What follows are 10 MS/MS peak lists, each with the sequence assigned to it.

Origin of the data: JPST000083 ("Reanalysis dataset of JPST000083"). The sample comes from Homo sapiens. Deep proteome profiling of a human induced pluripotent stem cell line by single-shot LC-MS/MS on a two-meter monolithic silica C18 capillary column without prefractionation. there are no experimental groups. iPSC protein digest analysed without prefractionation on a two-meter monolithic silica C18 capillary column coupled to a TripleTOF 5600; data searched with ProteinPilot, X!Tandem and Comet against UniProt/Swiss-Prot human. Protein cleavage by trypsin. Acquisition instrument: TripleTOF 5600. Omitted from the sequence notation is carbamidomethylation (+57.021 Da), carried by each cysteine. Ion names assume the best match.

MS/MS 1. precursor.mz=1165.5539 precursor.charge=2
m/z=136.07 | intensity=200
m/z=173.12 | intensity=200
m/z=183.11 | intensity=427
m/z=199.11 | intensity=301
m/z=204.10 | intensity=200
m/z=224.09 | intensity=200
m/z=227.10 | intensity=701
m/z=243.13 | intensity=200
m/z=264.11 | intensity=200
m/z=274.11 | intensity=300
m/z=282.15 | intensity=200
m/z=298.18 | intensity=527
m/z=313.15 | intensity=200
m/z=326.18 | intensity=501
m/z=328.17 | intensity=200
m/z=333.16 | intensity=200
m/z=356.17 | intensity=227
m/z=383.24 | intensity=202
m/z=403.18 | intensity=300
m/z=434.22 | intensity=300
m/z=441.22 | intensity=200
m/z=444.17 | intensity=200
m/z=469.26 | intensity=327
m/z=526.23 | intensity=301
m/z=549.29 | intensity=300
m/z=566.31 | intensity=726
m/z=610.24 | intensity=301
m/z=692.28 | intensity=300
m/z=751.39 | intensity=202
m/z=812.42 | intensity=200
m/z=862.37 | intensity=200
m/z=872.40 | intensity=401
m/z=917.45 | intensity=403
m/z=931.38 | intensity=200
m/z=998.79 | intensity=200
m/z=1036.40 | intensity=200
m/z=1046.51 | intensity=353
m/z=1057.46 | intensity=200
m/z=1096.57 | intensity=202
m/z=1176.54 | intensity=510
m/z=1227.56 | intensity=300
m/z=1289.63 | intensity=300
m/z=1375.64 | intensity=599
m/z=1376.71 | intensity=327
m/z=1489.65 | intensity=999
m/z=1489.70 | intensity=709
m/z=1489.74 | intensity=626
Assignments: 469.26 [y3], 566.31 [y4], 917.45 [y7], 1046.51 [y8], 1375.64 [y11], 1489.70 [y12], 549.29 [y4-NH3], 136.07 [immonium Y]
Peptide candidates:
- LCEPEVLNSLEETYSPFFR | 90%
Mass error: -0.2 ppm
Protein: Zinc finger CCCH domain-containing protein 14 (ZC3H14, Q6PJT7)
Residues the ladder does not order: L1-L7, S9-E11, T13-S15, F17-R19

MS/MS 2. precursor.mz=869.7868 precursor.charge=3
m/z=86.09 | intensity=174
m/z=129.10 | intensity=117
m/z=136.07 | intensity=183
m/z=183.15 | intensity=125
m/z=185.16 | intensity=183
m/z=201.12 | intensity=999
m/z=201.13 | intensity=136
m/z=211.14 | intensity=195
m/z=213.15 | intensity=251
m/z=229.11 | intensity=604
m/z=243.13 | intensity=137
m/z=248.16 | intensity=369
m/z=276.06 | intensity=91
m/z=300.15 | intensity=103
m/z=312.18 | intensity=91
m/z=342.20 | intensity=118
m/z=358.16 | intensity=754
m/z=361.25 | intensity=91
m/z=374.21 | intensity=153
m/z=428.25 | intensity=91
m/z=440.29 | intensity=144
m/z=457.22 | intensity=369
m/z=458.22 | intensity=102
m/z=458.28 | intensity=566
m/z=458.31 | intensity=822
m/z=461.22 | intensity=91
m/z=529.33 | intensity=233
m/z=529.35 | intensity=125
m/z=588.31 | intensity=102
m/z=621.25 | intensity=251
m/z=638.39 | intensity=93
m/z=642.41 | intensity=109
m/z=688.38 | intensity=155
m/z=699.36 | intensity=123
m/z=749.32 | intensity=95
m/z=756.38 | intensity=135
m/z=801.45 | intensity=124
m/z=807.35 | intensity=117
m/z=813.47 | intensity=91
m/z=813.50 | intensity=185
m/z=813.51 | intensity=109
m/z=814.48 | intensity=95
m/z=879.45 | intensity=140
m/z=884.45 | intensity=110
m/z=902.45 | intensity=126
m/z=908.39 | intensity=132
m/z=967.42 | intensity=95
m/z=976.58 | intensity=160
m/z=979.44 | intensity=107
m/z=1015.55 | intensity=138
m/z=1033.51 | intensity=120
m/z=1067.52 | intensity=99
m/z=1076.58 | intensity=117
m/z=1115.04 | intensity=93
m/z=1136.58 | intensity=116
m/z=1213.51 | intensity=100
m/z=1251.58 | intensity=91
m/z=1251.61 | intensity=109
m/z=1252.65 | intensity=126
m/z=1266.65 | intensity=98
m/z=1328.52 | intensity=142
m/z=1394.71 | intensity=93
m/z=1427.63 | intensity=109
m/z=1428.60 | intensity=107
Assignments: 361.25 [y3], 458.31 [y4], 529.33 [y5], 642.41 [y6], 813.47 [y8], 1136.58 [y10], 1251.61 [y11], 358.16 [b3], 457.22 [b4], 699.36 [b6], 756.38 [b7], 440.29 [y4-H2O], 1076.58 [b10-H2O], 1115.04 [b20-H2O++], 342.20 [int. IEV], 374.21 [int. PIY], 428.25 [int. LEGK], 814.48 [y8 13C]
Peptide candidates:
- DIEVLEGKPIYVDCYGNLAPLTK | 99%
Mass error: +3.2 ppm
Protein: Ankyrin-3 (ANK3, Q12955)
Residues the ladder does not order: D1-E3, L5-E6, K8-V12, C14-Y15, G16-N17, L21-K23

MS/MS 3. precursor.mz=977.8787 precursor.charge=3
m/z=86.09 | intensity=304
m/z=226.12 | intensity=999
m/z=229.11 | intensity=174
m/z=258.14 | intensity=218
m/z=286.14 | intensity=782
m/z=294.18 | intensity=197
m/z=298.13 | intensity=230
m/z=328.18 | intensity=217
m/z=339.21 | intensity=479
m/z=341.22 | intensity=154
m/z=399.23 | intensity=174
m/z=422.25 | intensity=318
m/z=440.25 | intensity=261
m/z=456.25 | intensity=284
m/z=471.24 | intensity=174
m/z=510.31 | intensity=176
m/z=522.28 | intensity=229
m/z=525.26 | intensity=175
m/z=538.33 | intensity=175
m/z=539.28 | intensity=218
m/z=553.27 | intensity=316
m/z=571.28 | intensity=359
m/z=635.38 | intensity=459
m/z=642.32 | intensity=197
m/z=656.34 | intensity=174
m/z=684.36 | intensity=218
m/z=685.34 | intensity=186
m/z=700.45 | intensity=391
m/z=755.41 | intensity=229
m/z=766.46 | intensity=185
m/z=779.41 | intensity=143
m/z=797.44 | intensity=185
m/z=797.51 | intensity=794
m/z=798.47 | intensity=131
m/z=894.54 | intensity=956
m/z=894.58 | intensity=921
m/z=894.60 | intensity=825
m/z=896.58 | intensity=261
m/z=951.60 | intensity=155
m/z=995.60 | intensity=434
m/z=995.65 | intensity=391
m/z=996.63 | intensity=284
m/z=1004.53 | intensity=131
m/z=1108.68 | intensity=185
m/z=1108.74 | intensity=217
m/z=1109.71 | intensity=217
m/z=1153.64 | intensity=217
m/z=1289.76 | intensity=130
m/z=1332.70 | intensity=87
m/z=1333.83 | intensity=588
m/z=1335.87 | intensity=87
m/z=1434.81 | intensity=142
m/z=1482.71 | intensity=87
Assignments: 700.45 [y6], 797.51 [y7], 894.54 [y8], 995.60 [y9], 1108.68 [y10], 1434.81 [y13], 286.14 [b3], 399.23 [b4], 456.25 [b5], 571.28 [b6], 684.36 [b7], 797.44 [b8], 553.27 [b6-H2O], 341.22 [int. GLLG], 440.25 [int. TPQI], 522.28 [int. PPPVM], 86.09 [immonium L/I]
Peptide candidates:
- DGLLGDILQDLNTETPQITPPPVMILK | 90%
Mass error: +16.0 ppm
Protein: DNA polymerase alpha catalytic subunit (POLA1, P09884)
Residues the ladder does not order: D1-L3, Q9-E14, T15-Q17, P22-K27

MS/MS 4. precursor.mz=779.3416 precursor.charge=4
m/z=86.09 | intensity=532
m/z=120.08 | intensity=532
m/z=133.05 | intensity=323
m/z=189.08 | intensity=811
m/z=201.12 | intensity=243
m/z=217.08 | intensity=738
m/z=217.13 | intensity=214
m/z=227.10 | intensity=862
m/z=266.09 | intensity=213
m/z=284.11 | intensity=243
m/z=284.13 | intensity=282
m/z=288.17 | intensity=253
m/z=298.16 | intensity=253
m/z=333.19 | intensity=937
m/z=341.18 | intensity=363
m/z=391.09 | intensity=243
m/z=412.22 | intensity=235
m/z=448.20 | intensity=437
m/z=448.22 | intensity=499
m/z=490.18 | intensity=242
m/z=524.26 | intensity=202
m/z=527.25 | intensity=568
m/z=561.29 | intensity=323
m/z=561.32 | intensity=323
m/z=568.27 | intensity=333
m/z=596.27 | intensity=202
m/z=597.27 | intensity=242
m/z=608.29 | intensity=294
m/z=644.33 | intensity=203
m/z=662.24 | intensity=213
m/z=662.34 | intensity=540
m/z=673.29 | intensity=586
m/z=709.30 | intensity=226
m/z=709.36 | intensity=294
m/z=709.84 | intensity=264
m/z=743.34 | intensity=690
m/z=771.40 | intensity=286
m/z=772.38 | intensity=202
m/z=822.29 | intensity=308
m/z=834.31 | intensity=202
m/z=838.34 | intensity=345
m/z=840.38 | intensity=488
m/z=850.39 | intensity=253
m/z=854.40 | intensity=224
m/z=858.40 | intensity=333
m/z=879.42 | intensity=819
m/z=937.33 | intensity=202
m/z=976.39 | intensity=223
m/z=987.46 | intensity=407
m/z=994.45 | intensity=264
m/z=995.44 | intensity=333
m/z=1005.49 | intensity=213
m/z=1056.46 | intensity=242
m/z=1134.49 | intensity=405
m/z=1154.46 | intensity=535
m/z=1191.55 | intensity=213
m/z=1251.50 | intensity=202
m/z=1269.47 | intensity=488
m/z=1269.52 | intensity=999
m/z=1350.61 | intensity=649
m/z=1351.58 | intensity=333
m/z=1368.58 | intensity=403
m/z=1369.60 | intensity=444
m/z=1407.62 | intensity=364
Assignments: 333.19 [y2], 448.22 [y3], 662.34 [y5], 879.42 [y7], 994.45 [y8], 1154.46 [y9], 1269.47 [y10], 1368.58 [y11], 217.08 [b2], 840.38 [b8], 987.46 [b9], 1350.61 [b12], 1407.62 [b13], 644.33 [y5-H2O], 1251.50 [y10-H2O], 1056.46 [b10-H2O], 189.08 [a2], 284.13 [int. ADP], 341.18 [int. PDK], 527.25 [int. PDKAD], 86.09 [immonium L/I], 133.05 [immonium C(cam)]
Peptide candidates:
- SEPDKADPFSFEGPEIVDCDGCTIDWK | 90%
Mass error: +3.3 ppm
Protein: Nucleosome assembly protein 1-like 4 (NAP1L4, Q99733)
Residues the ladder does not order: S1-E2, P3-P8, S10-E12, P14-I16, G21-C22, T23-I24, W26-K27

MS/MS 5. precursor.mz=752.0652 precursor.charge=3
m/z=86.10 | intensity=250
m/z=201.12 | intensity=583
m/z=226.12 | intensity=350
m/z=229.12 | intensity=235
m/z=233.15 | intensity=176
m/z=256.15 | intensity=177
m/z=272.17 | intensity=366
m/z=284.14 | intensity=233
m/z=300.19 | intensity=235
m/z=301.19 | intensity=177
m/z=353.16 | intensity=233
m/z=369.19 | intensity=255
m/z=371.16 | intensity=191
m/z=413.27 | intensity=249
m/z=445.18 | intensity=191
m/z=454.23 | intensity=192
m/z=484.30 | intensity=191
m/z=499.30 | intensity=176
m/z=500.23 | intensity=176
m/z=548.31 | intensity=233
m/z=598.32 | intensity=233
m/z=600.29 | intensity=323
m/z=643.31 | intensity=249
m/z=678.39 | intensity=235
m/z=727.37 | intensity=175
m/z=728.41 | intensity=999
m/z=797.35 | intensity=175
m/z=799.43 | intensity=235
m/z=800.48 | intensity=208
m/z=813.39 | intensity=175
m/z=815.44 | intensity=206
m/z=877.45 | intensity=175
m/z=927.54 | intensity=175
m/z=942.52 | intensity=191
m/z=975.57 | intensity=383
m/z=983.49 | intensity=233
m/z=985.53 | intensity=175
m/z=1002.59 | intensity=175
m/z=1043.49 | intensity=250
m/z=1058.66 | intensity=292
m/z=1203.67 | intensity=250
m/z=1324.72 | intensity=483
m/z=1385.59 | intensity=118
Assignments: 728.41 [y6], 799.43 [y7], 985.53 [y8], 1324.72 [y11], 201.12 [b2], 300.19 [b3], 678.39 [b6-H2O], 86.10 [immonium L/I]
Peptide candidates:
- SLVLPWSFPLEWAPQNLTR | 90%
Mass error: -9.2 ppm
Protein: Torsin-1A-interacting protein 2, isoform IFRG15 (TOR1AIP2, Q9H496)
Residues the ladder does not order: S1-L2, L4-F8, P9-E11, P14-R19

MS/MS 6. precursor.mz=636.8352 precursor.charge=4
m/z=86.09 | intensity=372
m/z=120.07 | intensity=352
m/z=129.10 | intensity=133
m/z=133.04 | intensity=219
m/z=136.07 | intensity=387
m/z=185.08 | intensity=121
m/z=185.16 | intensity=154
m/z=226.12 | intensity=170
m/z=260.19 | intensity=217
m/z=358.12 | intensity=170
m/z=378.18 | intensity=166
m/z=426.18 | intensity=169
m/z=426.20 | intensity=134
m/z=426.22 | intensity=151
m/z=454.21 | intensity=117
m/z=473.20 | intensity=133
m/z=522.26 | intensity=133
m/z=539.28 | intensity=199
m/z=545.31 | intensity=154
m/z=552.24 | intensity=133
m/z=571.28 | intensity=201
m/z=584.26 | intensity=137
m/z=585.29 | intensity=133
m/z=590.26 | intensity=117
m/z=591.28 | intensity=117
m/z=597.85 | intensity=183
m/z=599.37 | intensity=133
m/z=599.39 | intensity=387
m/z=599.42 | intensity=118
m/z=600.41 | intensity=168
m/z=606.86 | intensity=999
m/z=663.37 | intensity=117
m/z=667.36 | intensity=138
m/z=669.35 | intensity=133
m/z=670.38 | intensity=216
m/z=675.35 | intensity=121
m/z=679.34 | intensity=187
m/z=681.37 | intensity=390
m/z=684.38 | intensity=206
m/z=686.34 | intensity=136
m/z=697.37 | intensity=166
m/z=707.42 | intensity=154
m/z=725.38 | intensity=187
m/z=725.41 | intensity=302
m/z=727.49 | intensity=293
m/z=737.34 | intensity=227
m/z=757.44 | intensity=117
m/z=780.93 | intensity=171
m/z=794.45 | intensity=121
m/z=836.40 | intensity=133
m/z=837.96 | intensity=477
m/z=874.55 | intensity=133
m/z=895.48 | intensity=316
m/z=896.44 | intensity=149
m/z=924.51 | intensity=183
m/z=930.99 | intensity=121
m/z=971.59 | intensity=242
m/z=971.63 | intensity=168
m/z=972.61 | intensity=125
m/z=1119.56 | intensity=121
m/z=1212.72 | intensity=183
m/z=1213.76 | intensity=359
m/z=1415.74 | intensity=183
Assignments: 599.39 [y5], 727.49 [y6], 874.55 [y7], 971.59 [y8], 1212.72 [y11], 606.86 [y11++], 924.51 [y16++], 584.26 [b6], 597.85 [y11-H2O++], 679.34 [b7-H2O], 426.20 [int. PVND], 539.28 [int. PVNDI]
Peptide candidates:
- ASPVNDIFCQSLPGSPFKPLTLR | 90%
Mass error: -3.5 ppm
Protein: Endoplasmic reticulum lectin 1 (ERLEC1, Q96DZ1)
Residues the ladder does not order: A1-D6, F8-L12, P13-S15, P19-R23

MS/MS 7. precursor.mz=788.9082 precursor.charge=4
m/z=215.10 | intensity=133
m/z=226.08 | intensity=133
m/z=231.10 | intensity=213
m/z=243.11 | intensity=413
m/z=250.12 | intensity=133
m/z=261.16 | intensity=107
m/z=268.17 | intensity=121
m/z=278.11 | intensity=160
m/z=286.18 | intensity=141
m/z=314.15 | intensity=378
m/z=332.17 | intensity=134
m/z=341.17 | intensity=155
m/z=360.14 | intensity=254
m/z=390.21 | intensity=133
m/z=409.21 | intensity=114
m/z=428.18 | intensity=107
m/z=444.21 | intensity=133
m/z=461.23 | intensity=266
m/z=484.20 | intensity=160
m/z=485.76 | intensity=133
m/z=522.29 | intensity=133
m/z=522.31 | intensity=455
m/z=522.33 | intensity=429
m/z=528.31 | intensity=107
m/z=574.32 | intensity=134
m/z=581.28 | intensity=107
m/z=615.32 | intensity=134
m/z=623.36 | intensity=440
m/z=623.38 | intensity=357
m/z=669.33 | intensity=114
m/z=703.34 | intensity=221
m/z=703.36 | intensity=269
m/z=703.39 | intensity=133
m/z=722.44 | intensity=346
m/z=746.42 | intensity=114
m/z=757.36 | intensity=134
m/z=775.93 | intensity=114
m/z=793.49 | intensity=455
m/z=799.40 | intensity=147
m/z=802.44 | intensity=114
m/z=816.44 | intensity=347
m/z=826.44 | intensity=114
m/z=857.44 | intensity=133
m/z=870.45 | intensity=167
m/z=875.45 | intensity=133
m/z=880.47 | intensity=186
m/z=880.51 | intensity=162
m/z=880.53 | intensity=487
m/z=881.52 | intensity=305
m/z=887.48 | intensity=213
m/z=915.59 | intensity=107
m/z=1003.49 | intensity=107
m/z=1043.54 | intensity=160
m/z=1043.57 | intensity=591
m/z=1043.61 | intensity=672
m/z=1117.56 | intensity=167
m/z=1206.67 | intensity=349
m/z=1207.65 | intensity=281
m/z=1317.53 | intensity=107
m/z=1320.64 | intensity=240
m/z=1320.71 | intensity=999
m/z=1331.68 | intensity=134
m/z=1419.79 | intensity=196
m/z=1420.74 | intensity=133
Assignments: 522.31 [y4], 623.36 [y5], 722.44 [y6], 793.49 [y7], 880.51 [y8], 1043.57 [y9], 522.29 [y9++], 1320.71 [y11], 826.44 [y14++], 243.11 [b2], 314.15 [b3], 461.23 [b4], 703.34 [b6], 816.44 [b7], 887.48 [b8], 1117.56 [b10], 226.08 [b2-NH3], 799.40 [b7-NH3], 870.45 [b8-NH3], 268.17 [int. LAT-H2O], 286.18 [int. LAT], 332.17 [int. TMV], 360.14 [int. TEE]
Peptide candidates:
- NQAFLELATEEAAITMVNYYSAVTPHLR | 90%
Mass error: +12.3 ppm
Protein: Polypyrimidine tract-binding protein 2 (PTBP2, Q9UKA9)
Residues the ladder does not order: N1-Q2, L5-E6, T9-E10, E11-I14, T15-V17, N18-Y19, P25-R28

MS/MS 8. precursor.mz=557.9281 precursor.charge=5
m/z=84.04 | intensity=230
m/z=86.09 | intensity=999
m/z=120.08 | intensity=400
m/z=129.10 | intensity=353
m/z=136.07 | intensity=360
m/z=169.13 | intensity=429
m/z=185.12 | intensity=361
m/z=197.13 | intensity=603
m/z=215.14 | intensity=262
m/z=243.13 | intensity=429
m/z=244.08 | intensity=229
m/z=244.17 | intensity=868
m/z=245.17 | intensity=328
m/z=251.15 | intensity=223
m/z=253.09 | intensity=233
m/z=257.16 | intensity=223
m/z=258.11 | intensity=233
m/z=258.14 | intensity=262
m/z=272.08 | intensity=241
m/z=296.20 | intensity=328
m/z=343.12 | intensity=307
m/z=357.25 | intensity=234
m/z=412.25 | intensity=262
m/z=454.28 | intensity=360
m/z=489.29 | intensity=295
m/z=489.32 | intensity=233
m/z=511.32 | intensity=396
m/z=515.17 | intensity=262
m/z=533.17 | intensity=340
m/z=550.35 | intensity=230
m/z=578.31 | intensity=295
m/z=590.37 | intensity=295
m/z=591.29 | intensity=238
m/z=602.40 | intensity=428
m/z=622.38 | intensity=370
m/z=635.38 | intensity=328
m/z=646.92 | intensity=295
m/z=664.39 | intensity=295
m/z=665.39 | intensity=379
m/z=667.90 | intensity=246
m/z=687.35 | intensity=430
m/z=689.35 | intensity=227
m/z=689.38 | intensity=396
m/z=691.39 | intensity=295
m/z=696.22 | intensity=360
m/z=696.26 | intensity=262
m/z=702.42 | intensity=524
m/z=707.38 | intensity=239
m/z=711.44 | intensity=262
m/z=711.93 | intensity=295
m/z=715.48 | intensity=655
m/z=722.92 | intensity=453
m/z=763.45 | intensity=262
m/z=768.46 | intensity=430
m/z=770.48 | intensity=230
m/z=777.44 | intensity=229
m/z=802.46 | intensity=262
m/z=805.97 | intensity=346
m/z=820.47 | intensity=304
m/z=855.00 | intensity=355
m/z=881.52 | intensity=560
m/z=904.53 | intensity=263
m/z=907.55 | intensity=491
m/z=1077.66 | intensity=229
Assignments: 244.17 [y2], 357.25 [y3], 770.48 [y7], 907.55 [y8], 454.28 [y8++], 904.53 [y16++], 412.25 [b5], 511.32 [b6], 881.52 [b9], 722.92 [y13-H2O++], 296.20 [int. PVV], 86.09 [immonium L/I]
Peptide candidates:
- ALGLGVEQLPVVFEDVVLHQATILPK | 90%
Mass error: +9.0 ppm
Protein: Fatty acid synthase (FASN, P49327)
Residues the ladder does not order: A1-G5, E7-L9, V11-L18, Q20-I23, P25-K26

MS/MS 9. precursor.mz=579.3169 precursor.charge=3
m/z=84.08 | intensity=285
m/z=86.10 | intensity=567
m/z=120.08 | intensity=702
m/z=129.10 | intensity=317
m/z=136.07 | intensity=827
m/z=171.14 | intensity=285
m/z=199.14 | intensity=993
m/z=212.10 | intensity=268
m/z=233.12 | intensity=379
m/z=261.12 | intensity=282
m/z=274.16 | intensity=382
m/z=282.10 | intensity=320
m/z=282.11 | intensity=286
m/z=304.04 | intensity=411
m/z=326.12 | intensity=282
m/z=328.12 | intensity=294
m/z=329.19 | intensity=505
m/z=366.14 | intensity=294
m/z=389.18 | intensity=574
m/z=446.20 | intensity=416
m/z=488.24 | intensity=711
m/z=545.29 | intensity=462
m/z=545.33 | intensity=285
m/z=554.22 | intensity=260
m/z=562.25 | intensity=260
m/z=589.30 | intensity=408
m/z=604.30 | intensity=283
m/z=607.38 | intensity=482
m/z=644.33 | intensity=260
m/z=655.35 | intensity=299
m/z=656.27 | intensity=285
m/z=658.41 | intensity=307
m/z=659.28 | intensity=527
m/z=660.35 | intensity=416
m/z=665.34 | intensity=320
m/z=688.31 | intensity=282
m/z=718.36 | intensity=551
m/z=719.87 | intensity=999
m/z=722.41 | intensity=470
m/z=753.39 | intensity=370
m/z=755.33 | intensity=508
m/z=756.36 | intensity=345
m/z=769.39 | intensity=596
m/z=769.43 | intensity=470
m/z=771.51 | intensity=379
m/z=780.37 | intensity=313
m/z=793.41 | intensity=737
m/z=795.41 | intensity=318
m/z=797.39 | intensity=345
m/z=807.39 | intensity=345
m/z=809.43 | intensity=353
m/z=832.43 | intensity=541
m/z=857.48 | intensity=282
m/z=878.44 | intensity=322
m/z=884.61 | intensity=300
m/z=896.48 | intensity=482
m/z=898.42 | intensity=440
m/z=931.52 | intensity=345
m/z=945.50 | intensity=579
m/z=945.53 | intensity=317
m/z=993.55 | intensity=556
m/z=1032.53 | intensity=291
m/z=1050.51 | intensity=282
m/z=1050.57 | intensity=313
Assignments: 607.38 [y5], 722.41 [y6], 809.43 [y7], 896.48 [y8], 719.87 [y13++], 769.39 [y14++], 199.14 [b2], 129.10 [y1-H2O], 1032.53 [y10-H2O], 389.18 [int. PYQ], 446.20 [int. PYQG], 84.08 [immonium K-NH3], 136.07 [immonium Y]
Peptide candidates:
- VVVPYQGPSSDYVVVK | 90%
Mass error: +5.5 ppm
Protein: Sortilin-related receptor (SORL1, Q92673)
Residues the ladder does not order: P4-P8, Y12-K16

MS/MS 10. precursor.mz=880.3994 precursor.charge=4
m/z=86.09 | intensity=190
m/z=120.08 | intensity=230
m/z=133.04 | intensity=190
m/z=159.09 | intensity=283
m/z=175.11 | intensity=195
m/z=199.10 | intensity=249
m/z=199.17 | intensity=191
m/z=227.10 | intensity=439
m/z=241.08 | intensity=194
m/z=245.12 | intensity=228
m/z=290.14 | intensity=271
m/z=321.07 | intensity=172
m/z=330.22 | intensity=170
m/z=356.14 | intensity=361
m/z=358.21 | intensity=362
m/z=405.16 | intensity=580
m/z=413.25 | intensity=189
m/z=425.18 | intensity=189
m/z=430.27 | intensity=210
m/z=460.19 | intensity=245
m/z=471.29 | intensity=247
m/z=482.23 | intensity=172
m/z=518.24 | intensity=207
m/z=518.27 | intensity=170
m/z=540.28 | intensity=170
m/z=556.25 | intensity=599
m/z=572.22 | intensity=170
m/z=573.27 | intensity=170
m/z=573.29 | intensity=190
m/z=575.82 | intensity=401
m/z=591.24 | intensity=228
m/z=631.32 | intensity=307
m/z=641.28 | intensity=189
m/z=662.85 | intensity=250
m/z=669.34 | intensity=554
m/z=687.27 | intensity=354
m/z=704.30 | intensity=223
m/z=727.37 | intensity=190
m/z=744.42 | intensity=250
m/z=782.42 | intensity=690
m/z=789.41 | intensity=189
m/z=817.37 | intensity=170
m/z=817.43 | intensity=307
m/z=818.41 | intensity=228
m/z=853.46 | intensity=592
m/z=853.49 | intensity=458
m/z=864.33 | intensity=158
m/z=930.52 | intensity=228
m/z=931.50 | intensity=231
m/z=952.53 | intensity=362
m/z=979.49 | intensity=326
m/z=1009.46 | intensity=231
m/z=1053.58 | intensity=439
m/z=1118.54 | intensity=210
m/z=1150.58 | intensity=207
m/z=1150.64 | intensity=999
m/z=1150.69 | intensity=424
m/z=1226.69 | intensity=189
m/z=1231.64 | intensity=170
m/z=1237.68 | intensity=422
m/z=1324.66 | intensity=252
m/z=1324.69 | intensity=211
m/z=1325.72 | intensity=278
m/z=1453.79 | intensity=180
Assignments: 290.14 [y2], 556.25 [y4], 669.34 [y5], 782.42 [y6], 853.46 [y7], 952.53 [y8], 1053.58 [y9], 1150.64 [y10], 575.82 [y10++], 1237.68 [y11], 1324.69 [y12], 662.85 [y12++], 727.37 [y13++], 413.25 [b3], 573.29 [b4], 817.43 [b6], 930.52 [b7], 518.27 [y9-H2O++], 405.16 [int. CPF], 572.22 [int. PEESE], 591.24 [int. WCPF]
Peptide candidates:
- IIWCPFIPEESEDCCEESSPTVALLHEDR | 90%
Mass error: +5.9 ppm
Protein: Enhancer of mRNA-decapping protein 4 (EDC4, Q6P2E9)
Residues the ladder does not order: I1-W3, P5-F6, P8-E16, H26-E27, D28-R29